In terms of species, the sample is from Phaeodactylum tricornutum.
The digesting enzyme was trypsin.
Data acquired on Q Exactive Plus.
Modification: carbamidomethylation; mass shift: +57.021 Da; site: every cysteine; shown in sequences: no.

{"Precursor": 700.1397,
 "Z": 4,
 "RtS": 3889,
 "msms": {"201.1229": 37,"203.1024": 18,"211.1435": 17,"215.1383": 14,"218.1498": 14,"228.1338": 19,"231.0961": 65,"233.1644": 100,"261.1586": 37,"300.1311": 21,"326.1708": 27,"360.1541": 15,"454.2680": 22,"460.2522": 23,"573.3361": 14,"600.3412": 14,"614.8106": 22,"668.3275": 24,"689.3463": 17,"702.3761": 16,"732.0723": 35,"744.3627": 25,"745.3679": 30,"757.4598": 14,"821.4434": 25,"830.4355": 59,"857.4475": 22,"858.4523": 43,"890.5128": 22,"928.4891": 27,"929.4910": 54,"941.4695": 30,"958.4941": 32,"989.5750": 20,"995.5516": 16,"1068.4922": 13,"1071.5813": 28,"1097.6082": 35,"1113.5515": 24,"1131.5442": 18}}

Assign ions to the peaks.
y2-NH3 201.1229
internal-TE-CO 203.1024
internal-LP 211.1435
y2 218.1498
internal-IN 228.1338
internal-TE 231.0961
a2 233.1644
b2 261.1586
internal-PLD 326.1708
internal-PLDK 454.2680
y4 460.2522
y5 573.3361
y11²⁺ 600.3412
y6 702.3761
y20³⁺ 732.0723
y15²⁺ 821.4434
y8 830.4355
b8 929.4910
y9-NH3 941.4695
y9 958.4941
y10 1071.5813
y20²⁺ 1097.6082

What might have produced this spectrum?
LFTELPLDKVAELEKLQGAEINQAK, probability 0.99